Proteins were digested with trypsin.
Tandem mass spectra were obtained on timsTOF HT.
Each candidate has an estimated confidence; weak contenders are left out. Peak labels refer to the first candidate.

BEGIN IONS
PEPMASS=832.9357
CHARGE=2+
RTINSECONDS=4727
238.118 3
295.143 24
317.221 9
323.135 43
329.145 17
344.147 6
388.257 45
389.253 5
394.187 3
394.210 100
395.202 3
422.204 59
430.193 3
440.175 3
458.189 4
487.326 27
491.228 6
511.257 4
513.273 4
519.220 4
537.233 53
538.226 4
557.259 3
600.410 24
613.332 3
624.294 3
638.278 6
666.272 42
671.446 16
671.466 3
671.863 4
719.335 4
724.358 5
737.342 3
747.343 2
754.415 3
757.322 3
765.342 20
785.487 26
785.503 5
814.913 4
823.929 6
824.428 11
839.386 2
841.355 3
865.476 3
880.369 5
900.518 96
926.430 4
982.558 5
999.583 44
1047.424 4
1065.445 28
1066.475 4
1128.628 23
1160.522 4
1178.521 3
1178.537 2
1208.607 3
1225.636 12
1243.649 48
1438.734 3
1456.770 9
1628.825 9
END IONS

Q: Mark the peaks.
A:
ion	m/z
y(3)	317.221
y(4)	388.257
y(5)	487.326
y(6)	600.410
y(7)	671.446
y(8)	785.487
y(9)	900.518
y(10)	999.583
y(11)	1128.628
y(12)	1243.649
y(13)(2+)	671.863
y(15)	1456.770
b(4)	323.135
b(5)	422.204
b(6)	537.233
b(7)	666.272
b(8)	765.342
b(9)	880.369
b(11)	1065.445
b(12)	1178.537
y(10)-NH3	982.558
y(12)-H2O	1225.636
y(12)-H2O(2+)	613.332
b(6)-H2O	519.220
b(8)-H2O	747.343
b(11)-H2O	1047.424
b(12)-H2O	1160.522
a(3)	238.118
a(4)	295.143
a(5)	394.210
a(7)	638.278
a(8)	737.342
p-H2O(2+)	823.929
p-NH3(2+)	824.428
int(VDN)	329.145
int(VDE)	344.147
int(EVDN)	458.189

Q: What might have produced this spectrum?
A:
  [-17.0265]-QPGGVDEVDNALVAGIK, 99%